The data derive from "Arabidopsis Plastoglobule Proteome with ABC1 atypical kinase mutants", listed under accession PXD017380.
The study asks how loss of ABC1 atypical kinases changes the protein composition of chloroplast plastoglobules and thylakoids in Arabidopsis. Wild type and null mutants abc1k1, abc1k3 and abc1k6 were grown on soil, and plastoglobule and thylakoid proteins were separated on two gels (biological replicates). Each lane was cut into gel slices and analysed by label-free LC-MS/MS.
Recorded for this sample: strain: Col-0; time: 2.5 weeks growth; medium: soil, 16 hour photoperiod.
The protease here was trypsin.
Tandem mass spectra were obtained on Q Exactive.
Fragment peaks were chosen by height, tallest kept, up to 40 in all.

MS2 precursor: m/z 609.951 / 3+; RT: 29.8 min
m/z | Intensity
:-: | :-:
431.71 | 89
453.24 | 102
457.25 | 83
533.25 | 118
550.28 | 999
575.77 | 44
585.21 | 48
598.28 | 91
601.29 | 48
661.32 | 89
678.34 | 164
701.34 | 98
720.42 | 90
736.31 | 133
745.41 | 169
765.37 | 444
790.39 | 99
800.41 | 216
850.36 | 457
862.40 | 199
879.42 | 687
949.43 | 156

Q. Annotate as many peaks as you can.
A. 533.25 (y4-NH3) | 550.28 (y4) | 661.32 (y5-NH3) | 678.34 (y5) | 736.31 (b6) | 765.37 (y6) | 850.36 (b7) | 862.40 (y7-NH3) | 879.42 (y7) | 949.43 (b8)

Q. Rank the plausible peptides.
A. FTKDDENVNSQPFMR
Posterior probability: 99%

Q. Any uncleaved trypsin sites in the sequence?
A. The sequence shows 1: after K3.

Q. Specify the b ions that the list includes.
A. b6, b7 and b8.

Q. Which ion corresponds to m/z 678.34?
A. The peak at m/z 678.34 is y5: the last 5 residues (QPFMR), charge 1+.

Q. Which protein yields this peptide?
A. Ribulose bisphosphate carboxylase large chain (rbcL, O03042), residues 199 to 213 (shared; other genes: 3).